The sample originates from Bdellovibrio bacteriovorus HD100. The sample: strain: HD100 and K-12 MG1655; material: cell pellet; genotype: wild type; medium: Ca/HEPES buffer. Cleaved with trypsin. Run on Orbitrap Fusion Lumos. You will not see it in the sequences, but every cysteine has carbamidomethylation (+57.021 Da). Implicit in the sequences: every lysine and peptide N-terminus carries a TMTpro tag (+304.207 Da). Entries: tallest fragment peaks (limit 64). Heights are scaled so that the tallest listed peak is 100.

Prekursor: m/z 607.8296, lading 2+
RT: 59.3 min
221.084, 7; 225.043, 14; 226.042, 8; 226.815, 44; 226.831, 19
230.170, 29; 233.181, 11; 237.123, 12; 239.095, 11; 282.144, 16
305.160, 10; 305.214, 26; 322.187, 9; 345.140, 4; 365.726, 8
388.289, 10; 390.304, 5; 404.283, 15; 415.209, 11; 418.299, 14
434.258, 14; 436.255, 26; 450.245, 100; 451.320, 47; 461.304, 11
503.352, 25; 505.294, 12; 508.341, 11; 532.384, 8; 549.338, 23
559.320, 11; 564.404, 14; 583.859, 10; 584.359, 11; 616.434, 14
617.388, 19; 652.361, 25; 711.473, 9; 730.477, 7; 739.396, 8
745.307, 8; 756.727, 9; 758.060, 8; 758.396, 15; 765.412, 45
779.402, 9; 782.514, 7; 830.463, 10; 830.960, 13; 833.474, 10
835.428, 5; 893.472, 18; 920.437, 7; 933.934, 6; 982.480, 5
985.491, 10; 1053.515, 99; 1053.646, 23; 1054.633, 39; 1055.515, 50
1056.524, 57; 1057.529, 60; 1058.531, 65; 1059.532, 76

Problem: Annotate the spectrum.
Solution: y2-NH3 = 305.160, cleaved tag = 305.214, y2 = 322.187, b1 = 436.255, y3 = 450.245, b2 = 549.338, b4 = 765.412, y6 = 779.402, b5 = 893.472

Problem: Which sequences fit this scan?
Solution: MITDQFR, 85%

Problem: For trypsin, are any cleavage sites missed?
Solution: No site was missed.

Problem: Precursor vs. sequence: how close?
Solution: With a calculated m/z of 607.8298, the error comes to -0.3 ppm.

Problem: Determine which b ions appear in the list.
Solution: b1, b2, b4 and b5.